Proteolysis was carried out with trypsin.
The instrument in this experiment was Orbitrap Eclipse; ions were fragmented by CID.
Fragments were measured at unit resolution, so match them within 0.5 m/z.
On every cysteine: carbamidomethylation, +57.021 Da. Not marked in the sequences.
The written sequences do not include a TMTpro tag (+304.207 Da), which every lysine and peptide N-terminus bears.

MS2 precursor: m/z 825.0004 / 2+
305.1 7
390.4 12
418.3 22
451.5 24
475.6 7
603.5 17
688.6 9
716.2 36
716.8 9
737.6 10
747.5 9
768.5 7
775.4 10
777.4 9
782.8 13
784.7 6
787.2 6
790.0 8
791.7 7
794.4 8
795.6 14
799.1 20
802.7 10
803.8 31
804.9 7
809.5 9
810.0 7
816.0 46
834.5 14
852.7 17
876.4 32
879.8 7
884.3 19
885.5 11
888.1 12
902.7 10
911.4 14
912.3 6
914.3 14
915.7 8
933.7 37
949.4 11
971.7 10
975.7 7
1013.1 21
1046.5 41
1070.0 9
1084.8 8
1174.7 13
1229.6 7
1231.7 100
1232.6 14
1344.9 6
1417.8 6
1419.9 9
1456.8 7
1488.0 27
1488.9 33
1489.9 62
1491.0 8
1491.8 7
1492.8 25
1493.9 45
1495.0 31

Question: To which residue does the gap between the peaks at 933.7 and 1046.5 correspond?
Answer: The gap comes to 112.8. The residue that fits is leucine or isoleucine (L/I), residue mass 113.1.

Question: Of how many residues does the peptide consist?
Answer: It contains 13 residues.

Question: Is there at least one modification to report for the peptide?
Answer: No, none.

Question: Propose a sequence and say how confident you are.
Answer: IGQIVSSITASLR (prob. 99%)

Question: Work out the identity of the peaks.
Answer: 390.4 = a1; 418.3 = b1; 475.6 = b2; 603.5 = b3; 688.6 = a4; 716.2 = b4; 747.5 = y7; 816.0 = p-H2O^2; 834.5 = y8; 885.5 = b6-NH3; 902.7 = b6; 915.7 = y9-H2O; 933.7 = y9; 971.7 = b7-H2O; 1046.5 = y10; 1084.8 = b8-H2O; 1174.7 = y11; 1231.7 = y12; 1232.6 = y12 M+1; 1344.9 = b11-NH3; 1456.8 = b12-H2O

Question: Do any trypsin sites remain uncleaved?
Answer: The peptide contains none.

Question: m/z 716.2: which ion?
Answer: At m/z 716.2: b4, corresponding to the first 4 residues (IGQI), charge 1+.